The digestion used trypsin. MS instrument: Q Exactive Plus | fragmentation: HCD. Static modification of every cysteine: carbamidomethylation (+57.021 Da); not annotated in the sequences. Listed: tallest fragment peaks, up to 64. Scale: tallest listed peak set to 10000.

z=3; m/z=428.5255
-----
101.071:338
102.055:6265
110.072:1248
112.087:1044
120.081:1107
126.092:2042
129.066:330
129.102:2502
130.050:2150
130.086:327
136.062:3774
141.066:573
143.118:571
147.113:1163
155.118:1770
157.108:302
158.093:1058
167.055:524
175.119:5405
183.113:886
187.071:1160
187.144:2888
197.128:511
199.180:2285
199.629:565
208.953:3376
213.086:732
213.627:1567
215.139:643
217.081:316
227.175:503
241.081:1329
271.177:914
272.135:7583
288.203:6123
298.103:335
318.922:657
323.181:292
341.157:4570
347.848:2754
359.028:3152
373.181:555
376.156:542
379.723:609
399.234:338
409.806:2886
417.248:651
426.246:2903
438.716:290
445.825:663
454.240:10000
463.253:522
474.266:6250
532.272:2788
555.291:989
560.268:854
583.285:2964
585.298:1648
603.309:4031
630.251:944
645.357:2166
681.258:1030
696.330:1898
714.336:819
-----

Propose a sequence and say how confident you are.
- RDS[+79.9663]LEEGELR (confidence 99%)

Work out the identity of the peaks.
454.24	b4-98
272.14	b2
102.06	Imm-E
474.27	y4
288.20	y2
175.12	y1
341.16	b3-98
603.31	y5
583.29	b5-98
585.30	y5-18
187.07	internal EG
158.09	y1-17
112.09	Imm-R-17
681.26	b5
271.18	y2-17
714.34	y6-18
417.25	y3
399.23	y3-18
157.11	y1-18

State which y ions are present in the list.
y1, y2, y3, y4 and y5.

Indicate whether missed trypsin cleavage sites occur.
Count: 1. Location: after R1.

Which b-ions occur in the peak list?
b2 and b5.

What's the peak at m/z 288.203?
The signal at m/z 288.203 is annotated y2: the last 2 residues (LR), charge 1+.